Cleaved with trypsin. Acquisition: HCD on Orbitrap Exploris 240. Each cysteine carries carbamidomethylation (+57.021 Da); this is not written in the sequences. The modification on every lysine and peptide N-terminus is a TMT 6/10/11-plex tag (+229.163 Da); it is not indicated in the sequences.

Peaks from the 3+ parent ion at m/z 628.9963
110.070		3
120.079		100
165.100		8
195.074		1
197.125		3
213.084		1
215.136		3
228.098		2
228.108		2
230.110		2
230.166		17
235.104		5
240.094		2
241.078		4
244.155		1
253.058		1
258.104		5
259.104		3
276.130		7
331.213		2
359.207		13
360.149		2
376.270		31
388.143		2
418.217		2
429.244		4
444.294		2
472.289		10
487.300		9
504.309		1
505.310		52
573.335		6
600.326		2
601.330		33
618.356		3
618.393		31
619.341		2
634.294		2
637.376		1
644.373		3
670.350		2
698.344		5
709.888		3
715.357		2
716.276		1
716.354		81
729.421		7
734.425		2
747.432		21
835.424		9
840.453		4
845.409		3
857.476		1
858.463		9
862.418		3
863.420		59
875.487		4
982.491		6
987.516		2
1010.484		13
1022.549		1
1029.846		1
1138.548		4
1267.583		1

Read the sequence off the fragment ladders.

The precursor has m/z 628.9963 and charge 3+, which gives a neutral mass of 1883.967 Da.

y ladder (C-terminus first), start = water + proton (19.018):
y1 376.270: +357.252 = K(+229.16)
y2 505.310: +129.040 = E
y3 618.393: +113.083 = L/I
y4 747.432: +129.039 = E
y5 875.487: +128.055 = Q
y6 1022.549: +147.062 = F
Remainder from the last y ion to MH+: 862.43 = residues left unassigned

b series read N-terminus first; origin at a proton (1.007):
b1 359.207: +358.200 = E with the terminal +229.16
b2 472.289: +113.082 = L/I
b3 601.330: +129.041 = E
b4 716.354: +115.024 = a mass that would fit D
b5 863.420: +147.066 = F
b6 1010.484: +147.064 = F
b7 1138.548: +128.064 = Q
b8 1267.583: +129.035 = E
Mass difference, last b ion to MH+ minus H2O: 599.38 = residues left unassigned

The steps fix ELE[115.024]FFQELEK, where a mass stands for residues that they leave open. Mass does not tell L from I, so L stands for either.

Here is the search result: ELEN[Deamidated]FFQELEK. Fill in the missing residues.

115.024 = N[Deamidated] (calculated 115.027)
Calculated mass 1883.992 Da; observed 1883.967 Da.

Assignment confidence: 0.99
Annotation: 120.079 [imm. F]; 230.110 [internal QE-28]; 230.166 [intact tag]; 240.094 [internal QE-18]; 244.155 [y2-18^2]; 258.104 [internal QE]; 276.130 [internal FQ]; 331.213 [a1]; 359.207 [b1]; 376.270 [y1]; 429.244 [y5-18^2]; 444.294 [a2]; 472.289 [b2]; 487.300 [y2-18]; 505.310 [y2]; 573.335 [a3]; 601.330 [b3]; 618.393 [y3]; 698.344 [b4-18]; 716.354 [b4]; 729.421 [y4-18]; 747.432 [y4]; 835.424 [a5]; 845.409 [b5-18]; 857.476 [y5-18]; 858.463 [y5-17]; 863.420 [b5]; 875.487 [y5]; 982.491 [a6]; 1010.484 [b6]; 1022.549 [y6]; 1138.548 [b7]; 1267.583 [b8]